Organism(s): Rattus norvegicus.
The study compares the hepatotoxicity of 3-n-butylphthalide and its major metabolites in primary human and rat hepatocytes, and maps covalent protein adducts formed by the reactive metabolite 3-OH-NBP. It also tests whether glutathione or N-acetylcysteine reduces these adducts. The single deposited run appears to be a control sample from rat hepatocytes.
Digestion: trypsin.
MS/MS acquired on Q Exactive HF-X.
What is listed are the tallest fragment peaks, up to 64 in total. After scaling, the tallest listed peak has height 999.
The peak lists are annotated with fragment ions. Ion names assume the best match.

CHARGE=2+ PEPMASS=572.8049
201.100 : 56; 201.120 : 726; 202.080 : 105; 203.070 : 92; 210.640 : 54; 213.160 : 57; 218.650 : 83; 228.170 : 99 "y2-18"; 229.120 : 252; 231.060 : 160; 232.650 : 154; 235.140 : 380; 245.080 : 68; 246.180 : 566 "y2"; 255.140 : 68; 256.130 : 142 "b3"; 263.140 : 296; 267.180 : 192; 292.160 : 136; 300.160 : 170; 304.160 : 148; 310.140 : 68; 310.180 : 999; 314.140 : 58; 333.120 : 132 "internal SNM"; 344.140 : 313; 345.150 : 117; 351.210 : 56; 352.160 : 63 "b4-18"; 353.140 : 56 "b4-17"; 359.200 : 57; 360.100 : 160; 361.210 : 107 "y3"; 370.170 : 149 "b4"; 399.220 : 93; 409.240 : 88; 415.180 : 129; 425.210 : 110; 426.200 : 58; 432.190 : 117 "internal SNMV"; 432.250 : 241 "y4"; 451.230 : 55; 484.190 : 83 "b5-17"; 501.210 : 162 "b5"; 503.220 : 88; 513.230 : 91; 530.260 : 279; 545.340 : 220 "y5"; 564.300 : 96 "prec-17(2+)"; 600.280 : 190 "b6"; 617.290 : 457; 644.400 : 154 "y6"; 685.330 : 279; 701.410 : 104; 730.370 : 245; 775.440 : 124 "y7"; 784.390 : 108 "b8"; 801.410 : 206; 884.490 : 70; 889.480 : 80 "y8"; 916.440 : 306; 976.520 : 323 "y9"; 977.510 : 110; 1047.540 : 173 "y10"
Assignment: PASNMVIADVK
Match confidence: 95%
Could also be: none close
Modified residues: none
Chemical formula: C49H85N13O16S
Calculated monoisotopic mass: 1143.5958 Da
Precursor error: -0.5 ppm
Cleavages seen: 9 of 10
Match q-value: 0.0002
Neutral mass: 1143.595 Da
Order not fixed by the main ion series: V10-K11